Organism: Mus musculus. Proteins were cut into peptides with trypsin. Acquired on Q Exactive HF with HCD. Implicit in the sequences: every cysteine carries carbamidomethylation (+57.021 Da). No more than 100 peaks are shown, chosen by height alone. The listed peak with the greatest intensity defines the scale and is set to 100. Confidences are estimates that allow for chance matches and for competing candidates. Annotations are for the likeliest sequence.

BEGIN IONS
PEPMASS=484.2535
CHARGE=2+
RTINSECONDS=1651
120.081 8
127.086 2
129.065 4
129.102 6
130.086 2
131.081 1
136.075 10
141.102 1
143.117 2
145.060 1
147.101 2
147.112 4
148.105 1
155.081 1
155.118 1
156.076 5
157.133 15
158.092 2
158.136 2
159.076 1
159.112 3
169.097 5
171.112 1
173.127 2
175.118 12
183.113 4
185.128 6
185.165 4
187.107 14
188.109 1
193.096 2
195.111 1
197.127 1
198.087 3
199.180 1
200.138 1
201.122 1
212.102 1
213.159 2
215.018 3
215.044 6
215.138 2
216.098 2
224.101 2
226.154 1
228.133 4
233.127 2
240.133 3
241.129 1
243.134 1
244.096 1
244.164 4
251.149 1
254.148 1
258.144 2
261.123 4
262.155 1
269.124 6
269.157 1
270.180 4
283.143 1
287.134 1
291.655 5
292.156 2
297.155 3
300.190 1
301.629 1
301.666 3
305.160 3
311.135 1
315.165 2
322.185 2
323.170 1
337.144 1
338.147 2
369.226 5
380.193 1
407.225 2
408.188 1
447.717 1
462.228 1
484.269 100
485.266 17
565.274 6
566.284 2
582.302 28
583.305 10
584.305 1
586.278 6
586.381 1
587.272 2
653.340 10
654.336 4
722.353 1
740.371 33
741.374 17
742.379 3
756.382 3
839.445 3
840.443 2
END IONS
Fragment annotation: 175.118 = y1, 322.185 = y2, 582.302 = y4, 291.655 = y4^2, 653.340 = y5, 740.371 = y6, 839.445 = y7, 129.065 = b2, 228.133 = b3, 315.165 = b4, 158.092 = y1-17, 305.160 = y2-17, 565.274 = y4-17, 283.143 = y4-17^2, 722.353 = y6-18, 297.155 = b4-18, 200.138 = a3, 131.081 = int SA-28, 141.102 = int AP-28, 143.117 = int AV-28, 159.076 = int SA, 159.112 = int VS-28, 169.097 = int AP, 171.112 = int AV, 187.107 = int VS, 233.127 = int PY-28, 240.133 = int AVS-18, 258.144 = int AVS, 261.123 = int PY, 408.188 = int PYF, 120.081 = imm F, 136.075 = imm Y, 188.109 = int VS 13C, 292.156 = y4^2 13C, 583.305 = y4 13C, 584.305 = y4 13C2, 741.374 = y6 13C, 742.379 = y6 13C2, 840.443 = y7 13C
Likeliest peptide: GAVSAPYFR - firm
Modifications: none
Monoisotopic mass: 966.4923 Da
Error: +0.1 ppm
Share of listed intensity explained: 45%
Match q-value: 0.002
Source protein: TRPM8 channel-associated factor 3 (Tcaf3, Q6QR59)
Position in protein: 624-632
Species: Mus musculus
Neutral mass: 966.492 Da
Residues the ladder does not order: G1-A2, P6-Y7